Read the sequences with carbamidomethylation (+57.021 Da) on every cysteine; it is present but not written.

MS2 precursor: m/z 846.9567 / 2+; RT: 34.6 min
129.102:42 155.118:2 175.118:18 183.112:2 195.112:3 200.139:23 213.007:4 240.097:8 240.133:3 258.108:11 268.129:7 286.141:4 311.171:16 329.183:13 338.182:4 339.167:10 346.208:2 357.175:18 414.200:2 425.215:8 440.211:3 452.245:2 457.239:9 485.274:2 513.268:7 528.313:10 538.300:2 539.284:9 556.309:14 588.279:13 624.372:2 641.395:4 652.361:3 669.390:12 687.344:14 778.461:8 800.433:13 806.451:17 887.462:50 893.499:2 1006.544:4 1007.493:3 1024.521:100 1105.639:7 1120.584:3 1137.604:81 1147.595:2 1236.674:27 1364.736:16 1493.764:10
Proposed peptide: AKEQVIHSLVYSYR, secure
Formula: C77H121N21O22
Error: -0.4 ppm
Intensity explained: 86%
Backbone bonds with an ion: 12 of 13
Precursor neutral mass: 1691.899 Da
Fragment annotation:
175.118 y1
183.112 b2-NH3
200.139 b2
240.097 int. EQ-H2O
258.108 int. EQ
311.171 b3-H2O
329.183 b3
338.182 y2
339.167 int. EQV-H2O
357.175 int. EQV
425.215 y3
440.211 b4-NH3
457.239 b4
485.274 int. KEQV
528.313 a5
538.300 b5-H2O
539.284 b5-NH3
556.309 b5
588.279 y4
641.395 a6
652.361 b6-NH3
669.390 b6
687.344 y5
778.461 a7
800.433 y6
806.451 b7
887.462 y7
1007.493 y8-NH3
1024.521 y8
1105.639 b10
1120.584 y9-NH3
1137.604 y9
1236.674 y10
1364.736 y11
1493.764 y12

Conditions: The analysed material came from Microbacterium sp. The sample: strain: HG3. The digesting enzyme was trypsin. Acquisition was done on Q Exactive HF.